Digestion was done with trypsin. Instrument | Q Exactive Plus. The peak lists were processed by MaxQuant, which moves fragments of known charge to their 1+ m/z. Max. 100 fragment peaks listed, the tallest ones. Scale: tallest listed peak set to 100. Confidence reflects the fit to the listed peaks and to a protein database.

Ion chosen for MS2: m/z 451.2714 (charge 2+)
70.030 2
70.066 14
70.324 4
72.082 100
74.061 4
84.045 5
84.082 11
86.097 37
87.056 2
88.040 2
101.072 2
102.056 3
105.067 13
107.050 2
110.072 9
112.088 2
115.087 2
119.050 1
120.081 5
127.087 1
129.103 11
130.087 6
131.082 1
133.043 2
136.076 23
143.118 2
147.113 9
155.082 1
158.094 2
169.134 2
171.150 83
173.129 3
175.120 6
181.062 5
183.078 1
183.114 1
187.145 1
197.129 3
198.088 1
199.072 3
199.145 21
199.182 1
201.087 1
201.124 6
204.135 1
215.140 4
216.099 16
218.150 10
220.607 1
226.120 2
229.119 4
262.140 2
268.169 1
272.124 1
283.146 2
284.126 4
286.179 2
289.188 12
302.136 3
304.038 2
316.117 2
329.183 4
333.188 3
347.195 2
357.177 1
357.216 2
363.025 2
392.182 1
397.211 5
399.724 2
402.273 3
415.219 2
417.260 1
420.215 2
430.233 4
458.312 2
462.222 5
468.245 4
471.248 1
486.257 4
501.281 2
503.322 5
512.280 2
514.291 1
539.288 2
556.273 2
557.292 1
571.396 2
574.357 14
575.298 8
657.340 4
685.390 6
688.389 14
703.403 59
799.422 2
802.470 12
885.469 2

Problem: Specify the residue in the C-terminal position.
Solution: K, lysine.

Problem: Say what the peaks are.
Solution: 72.082 V immonium; 74.061 T immonium; 84.045 E-H2O immonium; 84.082 K-NH3 immonium; 86.097 L/I immonium; 102.056 E immonium; 129.103 y1-H2O; 130.087 y1-NH3; 147.113 y1; 171.150 a2; 183.078 internal-EA-H2O; 187.145 internal-TL-CO; 197.129 internal-TL-H2O; 199.145 b2; 201.087 internal-EA; 201.124 y2-NH3; 215.140 internal-TL; 218.150 y2; 229.119 internal-VE; 268.169 internal-ATL-H2O; 284.126 internal-EAT-H2O; 286.179 internal-ATL; 289.188 y3; 302.136 internal-EAT; 357.216 internal-ATLA; 402.273 y4; 415.219 internal-EATL; 503.322 y5; 574.357 y6; 685.390 y7-H2O; 703.403 y7; 802.470 y8

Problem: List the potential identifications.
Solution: VVEATLAAK
Posterior probability: 99%

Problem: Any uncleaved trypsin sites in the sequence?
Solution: No.

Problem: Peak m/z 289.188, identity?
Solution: At m/z 289.188 the ion is y3, which denotes the last 3 residues (AAK), charge 1+.

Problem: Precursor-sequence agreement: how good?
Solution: The calculated m/z equals 451.2713; accordingly, the error equals +0.2 ppm.